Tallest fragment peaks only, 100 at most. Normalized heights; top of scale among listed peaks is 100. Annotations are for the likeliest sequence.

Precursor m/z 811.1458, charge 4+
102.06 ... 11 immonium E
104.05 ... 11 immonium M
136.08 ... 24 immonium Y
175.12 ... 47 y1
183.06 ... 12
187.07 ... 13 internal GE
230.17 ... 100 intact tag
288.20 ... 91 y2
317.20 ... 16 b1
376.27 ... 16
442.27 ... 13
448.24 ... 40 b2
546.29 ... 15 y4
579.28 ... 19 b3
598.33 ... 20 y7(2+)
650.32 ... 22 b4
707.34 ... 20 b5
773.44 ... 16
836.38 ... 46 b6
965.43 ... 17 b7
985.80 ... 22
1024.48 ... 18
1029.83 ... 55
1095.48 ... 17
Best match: (+229.16)-SMMAGEEEYSTK(+229.16)EDK(+229.16)YEEEIR [99%]
Molecular formula: C130[13C]12H224N29[15N]3O49S2; Precursor mass error: -7.2 ppm; Share of listed intensity explained: 75%; Cleavages seen: 11 of 20; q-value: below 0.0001; Protein: Tropomyosin 2 (beta) (tpm2, A0A0R4IAL5); Location: 170-190; Taxon: Danio rerio; Measured neutral mass: 3240.554 Da; Order taken from the database: E8-D14, K15-E17

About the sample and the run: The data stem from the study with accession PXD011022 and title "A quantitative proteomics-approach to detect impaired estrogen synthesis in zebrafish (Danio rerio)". organism=Danio rerio. The sample: material: testis; time: 21 days exposure. Proteolysis: trypsin. Spectra from Q Exactive.